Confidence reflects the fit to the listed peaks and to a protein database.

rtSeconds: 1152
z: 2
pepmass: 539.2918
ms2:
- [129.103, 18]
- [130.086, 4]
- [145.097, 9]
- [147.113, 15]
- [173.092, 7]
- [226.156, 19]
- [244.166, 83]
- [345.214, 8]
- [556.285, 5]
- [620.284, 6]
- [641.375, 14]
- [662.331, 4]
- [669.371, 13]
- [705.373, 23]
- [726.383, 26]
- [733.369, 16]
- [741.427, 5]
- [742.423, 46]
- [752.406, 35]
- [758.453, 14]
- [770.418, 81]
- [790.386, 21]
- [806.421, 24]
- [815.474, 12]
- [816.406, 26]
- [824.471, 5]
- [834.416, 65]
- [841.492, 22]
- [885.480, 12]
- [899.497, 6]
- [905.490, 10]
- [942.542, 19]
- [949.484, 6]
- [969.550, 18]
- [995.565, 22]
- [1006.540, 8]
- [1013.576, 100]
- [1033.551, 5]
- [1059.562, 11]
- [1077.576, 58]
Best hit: ATM(+15.99)GRSITPK
Estimated confidence: near certain, 99%
Calculated mass: 1076.5648 Da; Error: +3.9 ppm; Intensity explained: 62%; Backbone bonds with an ion: 7 of 9; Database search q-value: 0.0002; Source protein: Pleckstrin homology-like domain family B member 2 (PHLDB2, Q86SQ0); Protein's organism: Homo sapiens; Precursor neutral mass: 1076.569 Da; Order taken from the database: G4-S6
Fragment ions:
147.113 y1
244.166 y2
345.214 y3
758.453 y7
905.490 y8
1006.540 y9
173.092 b2
620.284 b6
733.369 b7
834.416 b8
129.103 y1-H2O
130.086 y1-NH3
226.156 y2-H2O
741.427 y7-NH3
841.492 y8-CH4SO
942.542 y9-CH4SO
556.285 b6-CH4SO
669.371 b7-CH4SO
770.418 b8-CH4SO
816.406 b8-H2O
145.097 a2
705.373 a7
806.421 a8
1077.576 parent

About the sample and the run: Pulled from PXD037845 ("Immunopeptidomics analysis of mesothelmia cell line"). Taxonomy: Homo sapiens. The samples were not digested with a protease. The spectra were recorded on Orbitrap Fusion.